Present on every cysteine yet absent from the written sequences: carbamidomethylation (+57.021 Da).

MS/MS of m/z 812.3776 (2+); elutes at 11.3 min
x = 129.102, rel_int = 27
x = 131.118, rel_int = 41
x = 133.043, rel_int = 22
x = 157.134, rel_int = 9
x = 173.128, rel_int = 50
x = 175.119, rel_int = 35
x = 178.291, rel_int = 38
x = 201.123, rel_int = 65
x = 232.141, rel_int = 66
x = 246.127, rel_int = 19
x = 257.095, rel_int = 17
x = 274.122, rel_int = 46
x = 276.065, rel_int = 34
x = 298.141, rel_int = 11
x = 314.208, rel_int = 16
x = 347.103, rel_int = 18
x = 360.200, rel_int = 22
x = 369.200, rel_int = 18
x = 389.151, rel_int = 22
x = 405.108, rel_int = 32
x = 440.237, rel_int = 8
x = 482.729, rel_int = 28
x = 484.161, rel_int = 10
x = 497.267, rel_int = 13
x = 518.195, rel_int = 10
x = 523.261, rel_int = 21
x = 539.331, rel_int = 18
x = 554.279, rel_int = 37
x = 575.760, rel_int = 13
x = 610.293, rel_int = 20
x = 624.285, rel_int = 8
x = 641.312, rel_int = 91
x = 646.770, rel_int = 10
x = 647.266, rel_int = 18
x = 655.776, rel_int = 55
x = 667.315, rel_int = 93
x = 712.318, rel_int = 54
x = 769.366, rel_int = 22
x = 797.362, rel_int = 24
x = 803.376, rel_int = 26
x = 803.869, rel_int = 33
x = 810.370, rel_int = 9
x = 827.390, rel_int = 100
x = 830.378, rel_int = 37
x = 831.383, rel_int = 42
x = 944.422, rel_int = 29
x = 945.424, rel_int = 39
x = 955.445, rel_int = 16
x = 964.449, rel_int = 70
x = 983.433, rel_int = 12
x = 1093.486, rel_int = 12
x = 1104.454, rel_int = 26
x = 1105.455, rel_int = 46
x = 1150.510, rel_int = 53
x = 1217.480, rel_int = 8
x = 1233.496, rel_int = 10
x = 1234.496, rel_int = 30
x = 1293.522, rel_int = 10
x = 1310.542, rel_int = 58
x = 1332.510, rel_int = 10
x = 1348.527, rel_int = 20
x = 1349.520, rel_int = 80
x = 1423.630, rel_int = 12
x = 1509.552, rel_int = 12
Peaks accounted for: y8 (827.390); y7 (641.312); y9 (964.449); y2 (232.141); b2 (201.123); y12 (1310.542); y12^2 (655.776); y13^2 (712.318); y11 (1150.510); a2 (173.128); y6 (554.279); y1 (175.119); parent-17^2 (803.869); y9^2 (482.729); parent-18^2 (803.376); b7 (797.362); imm. C(cam) (133.043); a7 (769.366); y3 (369.200); y12-17^2 (647.266); int(CGE) (347.103); a8 (955.445); b3 (314.208); y11^2 (575.760); b8 (983.433); y10 (1093.486); y13 (1423.630); y12-17 (1293.522); int(CGEH) (484.161); y12-18^2 (646.770); y8-17 (810.370); y4 (440.237); y7-17 (624.285)
Top hit: SLICGEHWSGGAHGR (secure)
Modified residues: only the fixed ones
Elemental formula: C68H102N24O21S
Theoretical neutral mass: 1622.7372 Da
Explained intensity: 55%
Bonds covered: 12 of 14
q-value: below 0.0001
Source protein: ATP-dependent RNA helicase TDRD9 (Tdrd9, Q14BI7)
Position in protein: 1023-1037
Organism: Mus musculus
Stretches of unproven order: S1-L2
Probably mixed in: ICDECNYGSYQGR [z=2] - b2 (274.122); y3 (360.200); b3 (389.151); b4 (518.195); y4 (523.261); y5 (610.293); y6 (667.315); y7 (830.378); y8 (944.422); y9 (1104.454); y10 (1233.496); y11 (1348.527)

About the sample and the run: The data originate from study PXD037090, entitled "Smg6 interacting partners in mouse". Organism(s): Mus musculus. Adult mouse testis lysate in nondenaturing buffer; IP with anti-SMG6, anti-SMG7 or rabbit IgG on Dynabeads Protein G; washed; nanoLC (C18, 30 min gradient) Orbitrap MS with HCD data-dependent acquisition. The sample: material: chromatoid body from testis; genotype: control (Smg6 floxed, Ngn3-Cre negative); extract: DDX4 immunoprecipitation (chromatoid body isolation). The proteins were cleaved with trypsin. The instrument was LTQ Orbitrap Elite, and the fragmentation method was HCD.